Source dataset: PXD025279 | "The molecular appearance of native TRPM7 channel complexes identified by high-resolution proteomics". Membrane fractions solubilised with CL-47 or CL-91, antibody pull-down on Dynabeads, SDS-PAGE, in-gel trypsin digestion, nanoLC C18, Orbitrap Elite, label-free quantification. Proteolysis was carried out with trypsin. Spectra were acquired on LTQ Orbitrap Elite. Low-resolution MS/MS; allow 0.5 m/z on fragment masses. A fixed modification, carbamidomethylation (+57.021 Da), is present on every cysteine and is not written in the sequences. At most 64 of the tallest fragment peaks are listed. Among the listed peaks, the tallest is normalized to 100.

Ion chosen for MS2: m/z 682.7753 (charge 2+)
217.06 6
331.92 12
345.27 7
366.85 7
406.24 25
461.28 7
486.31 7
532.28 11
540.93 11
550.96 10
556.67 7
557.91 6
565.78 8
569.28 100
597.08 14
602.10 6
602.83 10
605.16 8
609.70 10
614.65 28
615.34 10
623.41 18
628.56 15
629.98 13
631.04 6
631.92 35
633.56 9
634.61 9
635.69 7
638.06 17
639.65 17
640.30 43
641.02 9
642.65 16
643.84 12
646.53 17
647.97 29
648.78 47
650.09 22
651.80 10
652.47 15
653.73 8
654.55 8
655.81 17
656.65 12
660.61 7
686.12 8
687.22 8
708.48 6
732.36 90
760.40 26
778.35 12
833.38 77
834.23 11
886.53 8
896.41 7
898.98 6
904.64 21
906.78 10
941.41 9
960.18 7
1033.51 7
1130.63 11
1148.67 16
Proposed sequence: SEDT[Formyl]ATYYCAR (prob. 0.90)
PTMs: formylation on T4; Molecular formula: C56H81N15O23S; Theoretical neutral mass: 1363.5350 Da; Mass error: +0.7 ppm; Share of listed intensity explained: 36%; Bond coverage: 7 of 10; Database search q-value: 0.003; Residues whose order the peaks leave open: S1-E2, C9-R11
Assigned peaks:
217.06 6 b2+
331.92 12 unknown
345.27 7 unknown
366.85 7 y5++
406.24 25 y3+
461.28 7 b4+
486.31 7 unknown
532.28 11 b5+
540.93 11 unknown
550.96 10 unknown
556.67 7 unknown
557.91 6 unknown
565.78 8 y9-H2O++
569.28 100 y4+
597.08 14 unknown
602.10 6 unknown
602.83 10 unknown
605.16 8 unknown
609.70 10 unknown
614.65 28 unknown
615.34 10 b6-H2O+
623.41 18 unknown
628.56 15 unknown
629.98 13 unknown
631.04 6 unknown
631.92 35 unknown
633.56 9 unknown
634.61 9 unknown
635.69 7 unknown
638.06 17 unknown
639.65 17 unknown
640.30 43 unknown
641.02 9 unknown
642.65 16 unknown
643.84 12 unknown
646.53 17 unknown
647.97 29 unknown
648.78 47 unknown
650.09 22 unknown
651.80 10 unknown
652.47 15 unknown
653.73 8 unknown
654.55 8 unknown
655.81 17 unknown
656.65 12 unknown
660.61 7 unknown
686.12 8 unknown
687.22 8 unknown
708.48 6 unknown
732.36 90 y5+
760.40 26 unknown
778.35 12 b7-H2O+
833.38 77 y6+
834.23 11 y6+ 13C
886.53 8 y7-H2O+
896.41 7 unknown
898.98 6 unknown
904.64 21 unknown
906.78 10 unknown
941.41 9 b8-H2O+
960.18 7 unknown
1033.51 7 y8+
1130.63 11 unknown
1148.67 16 unknown